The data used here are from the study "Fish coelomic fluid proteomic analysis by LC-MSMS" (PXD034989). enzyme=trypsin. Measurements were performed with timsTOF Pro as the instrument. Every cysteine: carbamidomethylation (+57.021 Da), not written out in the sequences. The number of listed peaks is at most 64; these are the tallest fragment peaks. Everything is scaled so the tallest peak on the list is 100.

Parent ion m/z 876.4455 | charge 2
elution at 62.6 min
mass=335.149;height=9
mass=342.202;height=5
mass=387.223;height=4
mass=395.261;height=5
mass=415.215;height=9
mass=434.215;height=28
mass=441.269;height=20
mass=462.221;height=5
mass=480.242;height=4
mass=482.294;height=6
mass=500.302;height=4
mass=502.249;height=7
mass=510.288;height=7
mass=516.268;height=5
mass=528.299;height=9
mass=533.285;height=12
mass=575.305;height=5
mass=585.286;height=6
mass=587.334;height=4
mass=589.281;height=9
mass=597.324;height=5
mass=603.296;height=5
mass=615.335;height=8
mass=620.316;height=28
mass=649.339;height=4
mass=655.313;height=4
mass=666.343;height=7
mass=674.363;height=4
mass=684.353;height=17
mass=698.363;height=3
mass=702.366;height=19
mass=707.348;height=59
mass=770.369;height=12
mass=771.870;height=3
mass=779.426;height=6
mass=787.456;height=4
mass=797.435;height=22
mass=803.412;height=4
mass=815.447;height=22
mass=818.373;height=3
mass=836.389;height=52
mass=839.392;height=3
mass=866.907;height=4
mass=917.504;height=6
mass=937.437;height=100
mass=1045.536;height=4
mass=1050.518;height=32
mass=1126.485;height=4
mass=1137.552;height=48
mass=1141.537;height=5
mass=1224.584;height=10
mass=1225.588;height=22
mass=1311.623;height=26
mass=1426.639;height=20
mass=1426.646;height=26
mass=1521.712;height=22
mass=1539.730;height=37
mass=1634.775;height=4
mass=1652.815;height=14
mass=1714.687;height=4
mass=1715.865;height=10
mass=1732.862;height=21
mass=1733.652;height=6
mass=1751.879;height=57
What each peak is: 335.15 is y2 | 434.22 is y3 | 533.29 is y4 | 620.32 is y5 | 707.35 is y6 | 836.39 is y7 | 937.44 is y8 | 1050.52 is y9 | 1137.55 is y10 | 1224.58 is y11 | 1311.62 is y12 | 1426.65 is y13 | 1539.73 is y14 | 770.37 is y14^2 | 1652.82 is y15 | 441.27 is b4 | 528.30 is b5 | 615.34 is b6 | 702.37 is b7 | 815.45 is b8 | 1045.54 is b10 | 603.30 is y5-17 | 818.37 is y7-18 | 1521.71 is y14-18 | 510.29 is b5-18 | 597.32 is b6-18 | 684.35 is b7-18 | 797.44 is b8-18 | 500.30 is a5 | 587.33 is a6 | 787.46 is a8 | 1751.88 is precursor | 342.20 is int LLD
Candidate peptides:
1. VLLDSSSLTESSVVCR | 99%
Calculated mass: 1750.8771 Da
Mass error: -0.4 ppm
Intensity explained: 78%
Cleavages seen: 14 of 15
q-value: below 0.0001
Observed mass: 1750.876 Da
Stretches of unproven order: C15-R16